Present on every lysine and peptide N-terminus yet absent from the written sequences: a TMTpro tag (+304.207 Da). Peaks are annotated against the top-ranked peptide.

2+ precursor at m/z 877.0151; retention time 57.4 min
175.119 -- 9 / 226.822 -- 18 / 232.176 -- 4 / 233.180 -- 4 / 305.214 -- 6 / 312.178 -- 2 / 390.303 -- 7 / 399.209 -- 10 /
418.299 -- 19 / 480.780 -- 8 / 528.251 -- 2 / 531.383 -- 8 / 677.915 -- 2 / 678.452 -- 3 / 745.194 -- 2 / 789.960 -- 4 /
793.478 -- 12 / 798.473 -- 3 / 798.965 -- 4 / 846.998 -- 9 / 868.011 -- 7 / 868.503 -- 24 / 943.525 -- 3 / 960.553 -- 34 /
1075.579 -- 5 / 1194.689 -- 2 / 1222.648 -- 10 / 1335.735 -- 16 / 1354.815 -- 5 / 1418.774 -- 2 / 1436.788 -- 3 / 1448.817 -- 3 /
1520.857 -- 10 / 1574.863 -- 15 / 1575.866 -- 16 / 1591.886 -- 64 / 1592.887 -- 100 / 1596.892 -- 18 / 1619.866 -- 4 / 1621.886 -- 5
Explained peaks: y(1) 175.119, tag ion 305.214, y(2) 312.178, a(1) 390.303, y(3) 399.209, b(1) 418.299, y(5)^2 480.780, y(4) 528.251, b(2) 531.383, b(6)^2 677.915, b(3) 678.452, b(8)^2 789.960, b(4) 793.478, precursor-H2O^2 868.011, precursor-NH3^2 868.503, y(5)-NH3 943.525, y(5) 960.553, y(6) 1075.579, y(7) 1222.648, y(8) 1335.735, b(6) 1354.815
Matches:
* LIFDKESHR - almost certain
Modified residues: only the fixed ones | Calculated monoisotopic mass: 1752.0179 Da | Precursor error: -1.3 ppm | Cleavages seen: 8 of 8 | Order not shown by the fragments: none

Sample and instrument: Proteolysis: trypsin. Mass spectrometer used: Orbitrap Fusion Lumos.